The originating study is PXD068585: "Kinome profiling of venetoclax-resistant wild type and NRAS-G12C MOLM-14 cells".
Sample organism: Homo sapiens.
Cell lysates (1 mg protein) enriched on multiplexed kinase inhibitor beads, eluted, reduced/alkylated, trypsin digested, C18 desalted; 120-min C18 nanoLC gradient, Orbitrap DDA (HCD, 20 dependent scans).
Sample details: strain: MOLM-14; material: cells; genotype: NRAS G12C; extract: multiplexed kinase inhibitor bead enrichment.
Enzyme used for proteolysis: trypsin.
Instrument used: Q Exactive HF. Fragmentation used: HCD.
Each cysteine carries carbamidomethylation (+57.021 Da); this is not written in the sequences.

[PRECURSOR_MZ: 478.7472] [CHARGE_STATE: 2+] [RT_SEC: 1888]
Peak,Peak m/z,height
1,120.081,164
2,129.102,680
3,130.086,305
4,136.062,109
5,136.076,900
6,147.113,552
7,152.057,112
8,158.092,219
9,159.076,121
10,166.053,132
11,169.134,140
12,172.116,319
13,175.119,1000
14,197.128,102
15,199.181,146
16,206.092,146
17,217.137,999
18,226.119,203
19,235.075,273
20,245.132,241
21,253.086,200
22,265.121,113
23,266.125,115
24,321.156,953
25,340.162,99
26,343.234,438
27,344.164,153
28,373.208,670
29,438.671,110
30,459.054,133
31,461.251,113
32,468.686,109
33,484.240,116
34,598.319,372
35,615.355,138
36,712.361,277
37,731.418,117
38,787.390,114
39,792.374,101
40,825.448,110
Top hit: MLNPQPEK (0.99)
Formula: C41H69N11O13S
Matched intensity: 40%
Backbone bonds with an ion: 5 of 7
Source protein: Exportin-T (XPOT, O43592)
Position in protein: 91-98
Protein's organism: Homo sapiens
Termini: one end was not made by the enzyme
Peak annotations: a2 at 217.137; y1-H2O at 129.102; y3 at 373.208; y1 at 147.113; y5 at 598.319; y1-NH3 at 130.086; y6 at 712.361; b2 at 245.132; y4-NH3 at 484.240; y7 at 825.448; b7-H2O at 792.374; int. NPQ at 340.162